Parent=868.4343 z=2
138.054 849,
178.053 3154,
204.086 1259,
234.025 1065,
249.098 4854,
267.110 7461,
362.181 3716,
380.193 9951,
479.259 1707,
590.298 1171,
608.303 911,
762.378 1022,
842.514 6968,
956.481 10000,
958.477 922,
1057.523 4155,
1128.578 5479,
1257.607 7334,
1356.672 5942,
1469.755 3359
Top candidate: EHLVQ[+0.9840]ATPENLQEAR
Match probability: 0.90
Runners-up: none close
Modifications: deamidation on Q5
Elemental formula: C73H118N22O27
Error: +0.2 ppm
Bonds covered: 6 of 14
Measured neutral mass: 1734.854 Da
Assigned peaks:
- 249.098: b2-H2O
- 267.110: b2
- 362.181: b3-H2O
- 380.193: b3
- 479.259: b4
- 590.298: b5-H2O
- 608.303: b5
- 762.378: b7-H2O
- 956.481: y8
- 1057.523: y9
- 1128.578: y10
- 1257.607: y11
- 1356.672: y12
- 1469.755: y13

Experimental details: Species of origin: Homo sapiens. Sample details: material: depleted plasma; treatment: adalimumab; clinical group: axial spondyloarthritis, non-responder. Digestion was done with trypsin. MS instrument: Q Exactive HF.